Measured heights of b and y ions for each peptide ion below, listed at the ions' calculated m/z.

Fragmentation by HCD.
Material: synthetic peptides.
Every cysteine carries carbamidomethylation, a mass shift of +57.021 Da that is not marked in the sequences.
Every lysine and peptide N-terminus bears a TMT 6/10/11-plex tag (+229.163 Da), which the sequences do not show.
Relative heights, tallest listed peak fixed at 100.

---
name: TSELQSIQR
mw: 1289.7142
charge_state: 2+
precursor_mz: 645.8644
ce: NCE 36
mzs: [175.119,303.178,331.218,416.262,418.250,503.294,547.292,631.352,660.377,744.436,788.435,873.479,875.467,960.511,988.551,1116.610]
intensities: [91.0,13.0,29.0,10.0,16.0,15.0,100.0,22.0,77.0,44.0,70.0,13.0,87.0,51.0,18.0,35.0]
annotation: ["y(1)","y(2)","b(1)","y(3)","b(2)","y(4)","b(3)","y(5)","b(4)","y(6)","b(5)","y(7)","b(6)","y(8)","b(7)","b(8)"]

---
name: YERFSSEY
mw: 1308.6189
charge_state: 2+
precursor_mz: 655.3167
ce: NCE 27
mzs: [182.081,311.124,393.234,398.156,413.226,456.742,500.258,522.276,564.780,678.377,788.357,1128.552]
intensities: [16.0,4.0,4.0,4.0,5.0,9.0,6.0,13.0,100.0,4.0,14.0,6.0]
annotation: ["y(1)","y(2)","b(1)","y(3)","b(4)^2+","b(5)^2+","b(6)^2+","b(2)","b(7)^2+","b(3)","y(6)","b(7)"]

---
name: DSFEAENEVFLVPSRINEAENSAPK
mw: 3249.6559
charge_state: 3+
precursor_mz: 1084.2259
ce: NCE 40
mzs: [316.202,345.197,376.276,432.229,473.328,544.366,579.298,631.398,708.340,729.399,745.441,779.377,821.442,870.976,874.483,908.420,927.518,945.520,975.494,1001.052,1022.463,1050.586,1074.563,1151.505,1153.579,1172.129,1188.606,1250.574,1310.640,1397.642,1510.726,1609.795,1641.876]
intensities: [9.0,36.0,33.0,23.0,100.0,10.0,21.0,8.0,49.0,3.0,9.0,27.0,16.0,5.0,4.0,37.0,4.0,7.0,2.0,7.0,21.0,5.0,3.0,41.0,4.0,4.0,4.0,20.0,5.0,11.0,8.0,4.0,8.0]
annotation: ["y(4)^2+","b(1)","y(1)","b(2)","y(2)","y(3)","b(3)","y(4)","b(4)","y(11)^2+","y(5)","b(5)","y(13)^2+","y(14)^2+","y(6)","b(6)","y(15)^2+","y(7)","b(15)^2+","y(16)^2+","b(7)","y(17)^2+","y(8)","b(8)","b(18)^2+","y(19)^2+","y(9)","b(9)","b(21)^2+","b(10)","b(11)","b(12)","y(13)"]

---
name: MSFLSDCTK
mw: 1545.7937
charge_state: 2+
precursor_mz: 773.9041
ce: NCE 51
mzs: [361.211,376.276,448.243,477.323,595.311,637.354,708.395,795.427,910.454]
intensities: [100.0,22.0,87.0,6.0,18.0,5.0,4.0,1.0,2.0]
annotation: ["b(1)","y(1)","b(2)","y(2)","b(3)","y(3)","b(4)","b(5)","b(6)"]

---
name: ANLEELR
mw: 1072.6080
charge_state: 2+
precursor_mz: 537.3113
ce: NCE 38
mzs: [175.119,288.203,301.207,415.250,417.246,528.334,546.288,657.377,659.372,773.415,786.419,899.504]
intensities: [62.0,100.0,14.0,26.0,16.0,29.0,3.0,52.0,4.0,9.0,63.0,10.0]
annotation: ["y(1)","y(2)","b(1)","b(2)","y(3)","b(3)","y(4)","b(4)","y(5)","y(6)","b(5)","b(6)"]

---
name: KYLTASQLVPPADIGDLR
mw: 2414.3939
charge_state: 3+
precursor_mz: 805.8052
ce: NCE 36
mzs: [175.119,288.203,294.218,375.749,428.730,432.291,460.251,477.256,482.815,518.334,561.850,573.336,587.428,625.879,682.421,688.362,731.955,750.491,759.400,856.452,863.576,953.505,964.623,1035.660,1052.573,1122.692,1165.658,1250.751,1363.835,1380.748,1462.903]
intensities: [6.0,44.0,1.0,2.0,7.0,5.0,2.0,22.0,8.0,11.0,19.0,22.0,4.0,100.0,64.0,3.0,15.0,2.0,5.0,18.0,3.0,90.0,3.0,4.0,11.0,6.0,6.0,10.0,10.0,1.0,8.0]
annotation: ["y(1)","y(2)","b(1)^2+","b(2)^2+","y(8)^2+","b(3)^2+","y(4)","y(9)^2+","b(4)^2+","b(5)^2+","b(6)^2+","y(5)","b(1)","b(7)^2+","b(8)^2+","y(6)","b(9)^2+","b(2)","y(7)","y(8)","b(3)","y(9)","b(4)","b(5)","y(10)","b(6)","y(11)","b(7)","b(8)","y(13)","b(9)"]

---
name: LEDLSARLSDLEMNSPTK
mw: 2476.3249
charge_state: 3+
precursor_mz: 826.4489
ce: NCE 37
mzs: [287.692,343.254,376.276,472.297,477.323,507.793,574.376,587.324,607.851,661.408,665.364,700.408,721.906,775.451,786.428,787.440,851.948,858.477,889.469,906.492,908.969,946.011,952.485,1003.525,1035.534,1051.536,1068.046,1148.618]
intensities: [10.0,24.0,51.0,16.0,12.0,19.0,68.0,61.0,5.0,26.0,100.0,12.0,4.0,20.0,30.0,20.0,9.0,11.0,5.0,18.0,14.0,30.0,14.0,7.0,5.0,5.0,5.0,17.0]
annotation: ["y(3)^2+","b(1)","y(1)","b(2)","y(2)","b(7)^2+","y(3)","b(3)","b(9)^2+","y(4)","b(10)^2+","b(4)","b(11)^2+","y(5)","b(12)^2+","b(5)","b(13)^2+","b(6)","y(14)^2+","y(6)","b(14)^2+","y(15)^2+","b(15)^2+","y(16)^2+","y(7)","b(17)^2+","y(17)^2+","y(8)"]

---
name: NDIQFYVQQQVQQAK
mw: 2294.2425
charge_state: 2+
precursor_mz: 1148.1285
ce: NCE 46
mzs: [344.213,376.276,447.313,459.240,572.324,575.371,700.383,703.430,802.498,847.451,1010.514,1109.583]
intensities: [17.0,13.0,10.0,100.0,23.0,5.0,35.0,4.0,2.0,15.0,6.0,1.0]
annotation: ["b(1)","y(1)","y(2)","b(2)","b(3)","y(3)","b(4)","y(4)","y(5)","b(5)","b(6)","b(7)"]

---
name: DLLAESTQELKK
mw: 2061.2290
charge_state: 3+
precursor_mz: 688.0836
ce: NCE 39
mzs: [345.197,367.270,376.276,423.812,458.281,488.334,552.363,571.365,602.887,642.402,646.403,710.924,733.534,746.443,771.445,802.985,843.988,846.618,858.477,959.525,975.660,1087.583,1103.719,1204.767,1216.626,1291.799,1329.710,1420.841,1491.878]
intensities: [100.0,3.0,39.0,7.0,62.0,4.0,2.0,61.0,2.0,43.0,9.0,4.0,12.0,8.0,34.0,5.0,2.0,8.0,14.0,6.0,7.0,5.0,2.0,2.0,14.0,6.0,4.0,3.0,3.0]
annotation: ["b(1)","y(2)^2+","y(1)","y(3)^2+","b(2)","y(4)^2+","y(5)^2+","b(3)","y(6)^2+","b(4)","y(7)^2+","y(8)^2+","y(2)","y(9)^2+","b(5)","y(10)^2+","b(11)^2+","y(3)","b(6)","b(7)","y(4)","b(8)","y(5)","y(6)","b(9)","y(7)","b(10)","y(8)","y(9)"]